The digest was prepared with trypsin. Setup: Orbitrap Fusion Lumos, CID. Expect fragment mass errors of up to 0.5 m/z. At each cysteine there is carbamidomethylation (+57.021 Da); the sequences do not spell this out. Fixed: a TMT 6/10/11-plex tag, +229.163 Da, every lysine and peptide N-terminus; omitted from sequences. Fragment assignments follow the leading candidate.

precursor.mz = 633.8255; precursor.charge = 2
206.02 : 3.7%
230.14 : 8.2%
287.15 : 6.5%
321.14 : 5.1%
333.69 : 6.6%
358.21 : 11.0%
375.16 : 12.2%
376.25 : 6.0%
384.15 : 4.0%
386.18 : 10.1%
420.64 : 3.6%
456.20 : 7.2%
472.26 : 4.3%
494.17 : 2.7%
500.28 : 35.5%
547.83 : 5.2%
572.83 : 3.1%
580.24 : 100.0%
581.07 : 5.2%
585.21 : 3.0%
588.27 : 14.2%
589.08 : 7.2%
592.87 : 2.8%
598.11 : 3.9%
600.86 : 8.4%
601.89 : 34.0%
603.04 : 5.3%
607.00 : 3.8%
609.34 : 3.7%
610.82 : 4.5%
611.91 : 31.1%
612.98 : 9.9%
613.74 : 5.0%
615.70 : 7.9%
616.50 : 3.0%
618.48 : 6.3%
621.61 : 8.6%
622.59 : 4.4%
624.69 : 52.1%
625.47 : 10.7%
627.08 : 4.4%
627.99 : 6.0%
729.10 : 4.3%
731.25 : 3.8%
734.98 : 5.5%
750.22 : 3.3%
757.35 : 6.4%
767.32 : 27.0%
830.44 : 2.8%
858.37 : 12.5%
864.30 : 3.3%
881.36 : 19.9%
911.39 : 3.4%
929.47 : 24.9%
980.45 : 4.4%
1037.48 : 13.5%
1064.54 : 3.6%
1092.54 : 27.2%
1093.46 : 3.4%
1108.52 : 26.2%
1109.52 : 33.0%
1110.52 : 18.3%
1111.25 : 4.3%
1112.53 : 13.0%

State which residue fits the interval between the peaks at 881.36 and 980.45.
Gap of 99.09 observed, consistent with residue mass 99.07 for valine (V).

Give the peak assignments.
767.32 (y6+); 384.15 (y6++); 881.36 (y7+ +N); 980.45 (y8+ +V); 287.15 (b1+ +G); 386.18 (b2+ +V); 500.28 (b3+ +N); 757.35 (b5+ +PC); 858.37 (b6+ +T); 929.47 (b7+ +A); 1092.54 (b8+ +Y); 321.14 (y2-NH3+); 750.22 (y6-NH3+); 375.16 (y6-H2O++); 864.30 (y7-NH3+); 580.24 (b4-NH3+); 911.39 (b7-H2O+); 358.21 (a2+); 472.26 (a3+); 830.44 (a6+); 1064.54 (a8+); 624.69 (precursor-H2O++); 581.07 (b4-NH3+ 13C); 1093.46 (b8+ 13C)

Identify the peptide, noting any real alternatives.
GVNPCTAYR (confidence 99%)

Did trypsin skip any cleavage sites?
It has none.

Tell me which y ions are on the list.
y6, y7 and y8.

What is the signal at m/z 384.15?
Ion: y6++. m/z: 384.15. Corresponds to the last 6 residues (PCTAYR), charge 2+.

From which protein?
Enoyl-[acyl-carrier-protein] reductase, mitochondrial (Mecr, Q9Z311), residues 165 to 173.